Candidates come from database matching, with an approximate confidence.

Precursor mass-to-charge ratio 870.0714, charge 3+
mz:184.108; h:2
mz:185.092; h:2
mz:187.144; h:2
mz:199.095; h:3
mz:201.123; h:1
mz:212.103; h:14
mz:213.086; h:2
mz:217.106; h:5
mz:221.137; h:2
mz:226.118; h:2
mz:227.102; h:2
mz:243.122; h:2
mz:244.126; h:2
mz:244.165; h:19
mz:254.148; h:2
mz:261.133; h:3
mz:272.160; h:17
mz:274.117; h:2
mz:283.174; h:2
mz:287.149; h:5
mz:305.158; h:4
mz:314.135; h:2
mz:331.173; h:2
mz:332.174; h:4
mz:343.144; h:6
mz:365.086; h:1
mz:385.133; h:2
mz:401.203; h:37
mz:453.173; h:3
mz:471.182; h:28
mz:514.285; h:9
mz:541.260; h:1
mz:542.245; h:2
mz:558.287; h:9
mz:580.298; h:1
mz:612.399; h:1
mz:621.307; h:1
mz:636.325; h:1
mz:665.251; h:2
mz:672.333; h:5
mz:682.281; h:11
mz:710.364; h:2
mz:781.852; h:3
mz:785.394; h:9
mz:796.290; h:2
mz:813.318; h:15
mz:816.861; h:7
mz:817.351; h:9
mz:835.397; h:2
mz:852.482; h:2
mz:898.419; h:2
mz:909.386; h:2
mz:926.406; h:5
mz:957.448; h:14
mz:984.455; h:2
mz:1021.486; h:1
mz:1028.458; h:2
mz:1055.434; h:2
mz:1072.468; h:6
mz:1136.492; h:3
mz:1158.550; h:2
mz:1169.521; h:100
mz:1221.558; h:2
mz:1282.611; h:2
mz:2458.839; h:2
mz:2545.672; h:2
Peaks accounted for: y6 785.394 | y8 957.448 | y9 1072.468 | y10 1169.521 | y11 1282.611 | b2 272.160 | b3 401.203 | b4 514.285 | b9 984.455 | y9-NH3 1055.434 | b2-H2O 254.148 | a2 244.165 | int PN-CO 184.108 | int DP-CO 185.092 | int PN 212.103 | int DP 213.086 | int PNM 343.144 | int PDGD 385.133 | int PGNSD 471.182
Candidate: [Carbamidomethyl]-TLEIPGNSDPNMIPDGDFNSYVR 40%; none of these 60%

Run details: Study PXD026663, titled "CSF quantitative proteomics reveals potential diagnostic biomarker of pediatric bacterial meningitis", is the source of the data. The sample was sourced from Homo sapiens. Experimental condition: material: cerebrospinal fluid. The digestion used trypsin. The instrument was Q Exactive. The peak lists were processed by MaxQuant, which moves fragments of known charge to their 1+ m/z.